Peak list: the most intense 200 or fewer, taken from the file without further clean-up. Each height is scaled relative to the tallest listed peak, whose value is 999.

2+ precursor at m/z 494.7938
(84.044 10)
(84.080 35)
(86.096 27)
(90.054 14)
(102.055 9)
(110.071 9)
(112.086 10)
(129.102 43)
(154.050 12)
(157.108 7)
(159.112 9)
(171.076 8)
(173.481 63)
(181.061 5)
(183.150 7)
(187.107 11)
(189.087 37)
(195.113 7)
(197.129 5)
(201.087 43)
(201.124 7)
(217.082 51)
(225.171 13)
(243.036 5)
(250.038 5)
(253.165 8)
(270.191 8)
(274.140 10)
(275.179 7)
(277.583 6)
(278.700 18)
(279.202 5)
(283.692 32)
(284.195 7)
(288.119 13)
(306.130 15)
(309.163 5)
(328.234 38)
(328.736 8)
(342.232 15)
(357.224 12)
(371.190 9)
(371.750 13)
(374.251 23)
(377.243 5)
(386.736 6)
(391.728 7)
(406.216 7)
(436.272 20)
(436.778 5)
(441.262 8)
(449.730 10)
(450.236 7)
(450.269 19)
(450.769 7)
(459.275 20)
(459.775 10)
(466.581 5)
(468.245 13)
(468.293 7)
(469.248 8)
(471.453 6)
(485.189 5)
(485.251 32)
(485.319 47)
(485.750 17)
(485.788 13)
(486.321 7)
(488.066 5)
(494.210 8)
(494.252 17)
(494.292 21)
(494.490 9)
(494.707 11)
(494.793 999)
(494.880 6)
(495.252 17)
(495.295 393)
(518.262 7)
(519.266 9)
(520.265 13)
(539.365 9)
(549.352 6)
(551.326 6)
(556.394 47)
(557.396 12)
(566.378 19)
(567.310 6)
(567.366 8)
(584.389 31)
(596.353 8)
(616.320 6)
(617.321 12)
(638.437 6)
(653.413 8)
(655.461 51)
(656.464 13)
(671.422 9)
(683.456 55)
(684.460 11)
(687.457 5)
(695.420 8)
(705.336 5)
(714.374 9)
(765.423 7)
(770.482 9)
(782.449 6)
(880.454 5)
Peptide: RLSKVVSEA - very high, 99%
Formula: C42H77N13O14
Theoretical neutral mass: 987.5713 Da
Precursor error: +1.8 ppm
Intensity explained: 70%
From protein: Zinc finger FYVE domain-containing protein 26 (ZFYVE26, Q68DK2)
Precursor neutral mass: 987.573 Da
Residues the ladder does not order: R1-L2
Fragment annotation:
- imm(E-H2O), 84.04
- imm(K-NH3), 84.08
- imm(L/I), 86.10
- y1, 90.05
- imm(E), 102.06
- imm(R-NH3), 112.09
- y2-H2O, 201.09
- b2-NH3, 253.17
- b2, 270.19
- b5-H2O 2+, 283.69
- b5-H2O 2+ isotope, 284.20
- y3-H2O, 288.12
- y3, 306.13
- b6 2+, 342.23
- b3, 357.22
- b8-H2O 2+, 441.26
- b8 2+, 450.27
- b8 2+ isotope, 450.77
- b4-NH3, 468.29
- b4, 485.32
- parent-H2O 2+, 485.79
- b4 isotope, 486.32
- parent 2+, 494.79
- parent 2+ isotope, 495.30
- a5, 556.39
- a5 isotope, 557.40
- b5-H2O, 566.38
- b5-NH3, 567.37
- b5, 584.39
- a6, 655.46
- a6 isotope, 656.46
- b6, 683.46
- b6 isotope, 684.46
- b7, 770.48
Probable co-eluting peptide: KM(ox)LEPPPSA, charge 2, m/z 493.25; its peaks: y3 274.14, y4 371.19, y5 468.25, b4 518.26

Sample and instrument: In terms of species, the sample is from Homo sapiens. The sample: run type: fraction series; strain: SK-N-MC expressing HLA-A*02:01; material: cells; health: Ewing sarcoma; treatment: interferon gamma; dose: 100 IU/mL; time: 24 h; extract: HLA class I peptides (bb7.2 immunoprecipitation); fraction: 1. Was there a digestion step? No, the peptides were measured without protease treatment. Acquisition: HCD on Orbitrap Fusion.